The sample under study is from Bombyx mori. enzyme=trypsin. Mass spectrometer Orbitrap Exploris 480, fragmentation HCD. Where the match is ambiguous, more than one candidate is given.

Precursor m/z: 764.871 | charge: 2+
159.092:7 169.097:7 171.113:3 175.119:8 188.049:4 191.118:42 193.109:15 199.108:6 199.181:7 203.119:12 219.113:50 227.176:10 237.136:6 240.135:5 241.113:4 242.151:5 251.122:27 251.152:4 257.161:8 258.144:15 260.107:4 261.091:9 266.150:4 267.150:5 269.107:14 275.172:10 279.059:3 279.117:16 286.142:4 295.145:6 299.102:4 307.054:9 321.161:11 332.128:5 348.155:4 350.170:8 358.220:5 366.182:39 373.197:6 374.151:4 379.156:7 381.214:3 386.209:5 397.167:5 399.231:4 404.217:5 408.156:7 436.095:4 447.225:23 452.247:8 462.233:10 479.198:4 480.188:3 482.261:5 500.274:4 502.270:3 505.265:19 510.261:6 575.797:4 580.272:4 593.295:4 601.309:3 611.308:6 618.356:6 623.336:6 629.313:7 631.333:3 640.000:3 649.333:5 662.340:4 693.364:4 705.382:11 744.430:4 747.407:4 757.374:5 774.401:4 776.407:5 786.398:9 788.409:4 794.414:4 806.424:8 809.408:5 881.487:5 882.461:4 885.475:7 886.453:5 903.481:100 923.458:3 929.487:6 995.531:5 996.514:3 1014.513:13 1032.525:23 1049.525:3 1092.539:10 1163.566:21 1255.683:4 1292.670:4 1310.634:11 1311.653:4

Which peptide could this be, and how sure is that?
AFFMEPTSLTEQK, 0.99

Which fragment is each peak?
{"171.113": "int(PT-CO)", "191.118": "a2", "199.108": "int(PT)", "219.113": "b2", "251.122": "int(FM-CO)", "257.161": "y2-H2O", "258.144": "y2-NH3", "261.091": "int(ME)", "267.150": "int(FF-CO)", "275.172": "y2", "279.117": "int(FM)", "286.142": "int(PTS)", "295.145": "int(FF)", "366.182": "b3", "386.209": "y3-H2O", "404.217": "y3", "452.247": "y8^2", "500.274": "int(PTSLT)", "505.265": "y4", "618.356": "y5", "629.313": "int(PTSLTE)", "705.382": "y6", "788.409": "y7-H2O", "806.424": "y7", "885.475": "y8-H2O", "886.453": "y8-NH3", "903.481": "y8", "1014.513": "y9-H2O", "1032.525": "y9", "1163.566": "y10", "1310.634": "y11"}

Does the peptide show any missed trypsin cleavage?
No missed sites.

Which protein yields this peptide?
Chitinase domain-containing protein 1 (101745440, A0A8R2ARL8), residues 162 to 174.

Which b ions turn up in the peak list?
b2 and b3.

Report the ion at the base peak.
m/z 903.481: y8, the last 8 residues (PTSLTEQK), charge 1+.